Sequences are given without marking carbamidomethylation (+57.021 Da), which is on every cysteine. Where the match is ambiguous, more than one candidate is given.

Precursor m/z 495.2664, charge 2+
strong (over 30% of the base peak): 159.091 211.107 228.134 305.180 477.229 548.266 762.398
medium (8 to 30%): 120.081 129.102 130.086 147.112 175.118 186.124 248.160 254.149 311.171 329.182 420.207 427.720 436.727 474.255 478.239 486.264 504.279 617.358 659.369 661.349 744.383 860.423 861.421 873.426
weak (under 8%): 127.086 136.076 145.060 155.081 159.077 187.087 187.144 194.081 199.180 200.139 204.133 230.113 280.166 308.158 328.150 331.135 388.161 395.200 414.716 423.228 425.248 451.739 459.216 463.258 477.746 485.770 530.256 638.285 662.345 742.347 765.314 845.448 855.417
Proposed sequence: VQTLAGN[+0.9840]GTK (prob. 0.99)
Formula: C41H72N12O16 | Mass error: -0.7 ppm | Explained intensity: 60% | Bonds covered: 8 of 9 | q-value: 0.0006 | Order not fixed by the main ion series: V1-Q2
Matched peaks:
- y1, 147.112
- y2, 248.160
- y3, 305.180
- y4, 420.207
- y5, 477.229
- y6, 548.266
- y7, 661.349
- y8, 762.398
- b2, 228.134
- b3, 329.182
- y1-H2O, 129.102
- y1-NH3, 130.086
- y5-H2O, 459.216
- y5-H2O++, 230.113
- y6-H2O, 530.256
- y8-H2O, 744.383
- y9-NH3, 873.426
- y9-H2O++, 436.727
- b2-NH3, 211.107
- b3-H2O, 311.171
- a2, 200.139
- prec-H2O++, 486.264
- int GT, 159.077

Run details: Species: Arabidopsis thaliana. Recorded for this sample: strain: Col-0; genotype: wild type; material: thylakoid stroma lamellae fraction. enzyme=trypsin. MS/MS on Q Exactive, fragmentation by HCD.